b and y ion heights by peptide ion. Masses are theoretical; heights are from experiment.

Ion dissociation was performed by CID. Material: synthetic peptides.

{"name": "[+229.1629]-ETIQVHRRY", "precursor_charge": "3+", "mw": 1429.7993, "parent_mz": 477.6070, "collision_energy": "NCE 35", "peak_mz": [169.595,182.081,247.645,316.175,338.182,359.213,365.709,429.738,460.260,469.269,486.280,494.283,536.804,547.319,573.345,625.370,631.342,701.403,800.472], "ab": [2,14,9,4,10,8,6,6,100,80,3,2,17,15,20,12,3,17,7], "ion": ["y2^2","y1","y3^2","y4^2","y2","b1","y5^2","y6^2","b2","b6^2","y7^2","y3","y8^2","b7^2","b3","b8^2","y4","b4","b5"]}

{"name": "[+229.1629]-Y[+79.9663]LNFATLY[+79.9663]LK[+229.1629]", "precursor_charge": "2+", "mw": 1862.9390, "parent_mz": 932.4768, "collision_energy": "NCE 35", "peak_mz": [376.276,473.200,473.764,489.360,582.817,586.284,639.838,696.380,700.327,732.389,845.474,847.395,918.432,946.521,1017.558,1019.480,1132.564,1164.627,1278.670,1375.594,1391.754,1488.678], "ab": [100,35,7,51,3,24,2,3,45,61,60,80,54,54,33,13,10,28,26,26,28,36], "ion": ["y1","b1","y5^2","y2","y7^2","b2","y8^2","y9^2","b3","y3","y4","b4","b5","y5","y6","b6","b7","y7","y8","b8","y9","b9"]}

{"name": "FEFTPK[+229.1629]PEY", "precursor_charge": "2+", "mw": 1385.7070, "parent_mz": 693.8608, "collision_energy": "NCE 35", "peak_mz": [277.118,311.124,408.177,424.187,431.747,482.271,490.276,525.234,555.805,603.324,620.327,622.287,765.434,862.487,963.535,979.545,1110.603], "ab": [15,1,26,10,16,8,2,23,19,36,2,1,4,100,17,36,11], "ion": ["b2","y2","y3","b3","y5^2","y6^2","b6^2","b4","y7^2","b8^2","y8^2","b5","y4","y5","y6","b6","y7"]}

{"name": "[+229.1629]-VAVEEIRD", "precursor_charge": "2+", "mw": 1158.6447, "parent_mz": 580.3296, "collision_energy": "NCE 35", "peak_mz": [290.146,329.239,400.276,403.230,499.344,513.811,532.273,628.387,661.315,757.429,760.384,831.421,870.513], "ab": [3,11,9,91,16,35,17,27,3,100,7,21,9], "ion": ["y2","b1","b2","y3","b3","b7^2","y4","b4","y5","b5","y6","y7","b6"]}